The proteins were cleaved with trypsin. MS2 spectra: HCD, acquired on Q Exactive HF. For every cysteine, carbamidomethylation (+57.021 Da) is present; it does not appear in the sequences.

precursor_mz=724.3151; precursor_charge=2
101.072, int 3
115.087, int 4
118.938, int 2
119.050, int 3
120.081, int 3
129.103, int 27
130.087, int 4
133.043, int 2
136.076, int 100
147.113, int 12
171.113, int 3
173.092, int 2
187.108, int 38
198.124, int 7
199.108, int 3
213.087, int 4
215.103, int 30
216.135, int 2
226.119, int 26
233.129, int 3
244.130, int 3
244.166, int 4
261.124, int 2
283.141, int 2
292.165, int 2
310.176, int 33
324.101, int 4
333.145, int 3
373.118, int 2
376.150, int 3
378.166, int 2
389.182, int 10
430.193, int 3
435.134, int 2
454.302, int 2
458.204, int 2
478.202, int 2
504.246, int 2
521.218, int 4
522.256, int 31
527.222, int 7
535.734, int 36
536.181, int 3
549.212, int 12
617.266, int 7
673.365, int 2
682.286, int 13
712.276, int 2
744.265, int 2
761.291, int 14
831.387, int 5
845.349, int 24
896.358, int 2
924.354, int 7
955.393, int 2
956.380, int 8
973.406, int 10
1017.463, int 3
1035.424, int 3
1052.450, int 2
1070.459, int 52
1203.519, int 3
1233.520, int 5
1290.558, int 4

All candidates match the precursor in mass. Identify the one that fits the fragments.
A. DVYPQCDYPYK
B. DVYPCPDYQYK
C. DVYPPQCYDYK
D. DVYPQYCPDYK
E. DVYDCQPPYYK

Final answer: D, DVYPQYCPDYK. Compare the matched b and y ions: 10 for A, 9 for B, 9 for C, 12 for D and 8 for E.

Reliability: very strong
Peak labels: [(147.113, "y1"), (310.176, "y2"), (522.256, "y4"), (682.286, "y5"), (845.349, "y6"), (973.406, "y7"), (1070.459, "y8"), (535.734, "y8 2+"), (1233.520, "y9"), (617.266, "y9 2+"), (215.103, "b2"), (378.166, "b3"), (129.103, "y1-H2O"), (130.087, "y1-NH3"), (292.165, "y2-H2O"), (504.246, "y4-H2O"), (955.393, "y7-H2O"), (956.380, "y7-NH3"), (478.202, "y7-H2O 2+"), (1052.450, "y8-H2O"), (527.222, "y8-NH3 2+"), (187.108, "a2"), (198.124, "internal PQ-CO"), (213.087, "internal PD"), (226.119, "internal PQ"), (233.129, "internal YP-CO"), (261.124, "internal YP"), (324.101, "internal YC"), (373.118, "internal CPD"), (376.150, "internal PDY"), (389.182, "internal YPQ"), (536.181, "internal YCPD"), (549.212, "internal PQYC"), (761.291, "internal PQYCPD"), (101.072, "imm(Q)"), (133.043, "imm(C(cam))"), (136.076, "imm(Y)")]